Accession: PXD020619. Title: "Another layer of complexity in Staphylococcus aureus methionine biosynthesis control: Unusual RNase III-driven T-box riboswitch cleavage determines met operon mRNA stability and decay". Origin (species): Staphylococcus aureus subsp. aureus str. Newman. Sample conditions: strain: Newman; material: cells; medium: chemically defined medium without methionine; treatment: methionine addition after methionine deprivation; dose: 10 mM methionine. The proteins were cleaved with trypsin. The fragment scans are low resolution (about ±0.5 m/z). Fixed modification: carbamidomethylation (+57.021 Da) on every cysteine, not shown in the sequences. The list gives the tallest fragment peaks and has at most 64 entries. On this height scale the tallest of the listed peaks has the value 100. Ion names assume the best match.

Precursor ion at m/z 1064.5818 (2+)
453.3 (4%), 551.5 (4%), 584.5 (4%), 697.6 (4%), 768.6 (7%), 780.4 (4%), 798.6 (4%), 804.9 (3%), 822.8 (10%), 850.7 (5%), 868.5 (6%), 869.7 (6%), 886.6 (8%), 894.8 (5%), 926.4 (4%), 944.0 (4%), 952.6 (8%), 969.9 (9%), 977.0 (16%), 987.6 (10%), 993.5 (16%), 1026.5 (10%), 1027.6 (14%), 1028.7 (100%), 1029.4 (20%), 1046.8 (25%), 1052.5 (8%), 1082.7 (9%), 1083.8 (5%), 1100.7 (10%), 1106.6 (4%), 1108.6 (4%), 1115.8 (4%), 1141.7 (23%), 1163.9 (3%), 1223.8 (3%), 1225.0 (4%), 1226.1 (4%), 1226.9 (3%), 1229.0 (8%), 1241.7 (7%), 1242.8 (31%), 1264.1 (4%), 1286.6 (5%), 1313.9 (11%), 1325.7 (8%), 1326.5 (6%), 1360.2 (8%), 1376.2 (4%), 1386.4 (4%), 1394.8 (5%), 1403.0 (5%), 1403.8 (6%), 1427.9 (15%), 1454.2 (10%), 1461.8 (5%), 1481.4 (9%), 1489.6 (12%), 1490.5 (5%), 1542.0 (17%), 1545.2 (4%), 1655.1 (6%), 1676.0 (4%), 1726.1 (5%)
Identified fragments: 453.3 -> y(4), 584.5 -> y(5) +M, 697.6 -> y(6) +L, 768.6 -> y(7) +A, 1028.7 -> y(9) +PY, 1141.7 -> y(10) +L, 1242.8 -> y(11) +T, 1313.9 -> y(12) +A, 1427.9 -> y(13) +N, 1542.0 -> y(14) +N, 1655.1 -> y(15) +L, 1726.1 -> y(16) +A, 886.6 -> b(9), 987.6 -> b(10) +T, 1100.7 -> b(11) +L, 1676.0 -> b(16), 798.6 -> b(8)-17, 868.5 -> b(9)-18, 1082.7 -> b(11)-18, 1403.8 -> a(14)
Leading candidate: TSTLALNNATLPYALMLANK(+8)
How sure: secure
Theoretical neutral mass: 2127.1489 Da; Bonds covered: 12 of 19; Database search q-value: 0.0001; Source protein: Alanine dehydrogenase 2 (ald2, Q931P7); Organism: Staphylococcus aureus; Neutral mass: 2127.149 Da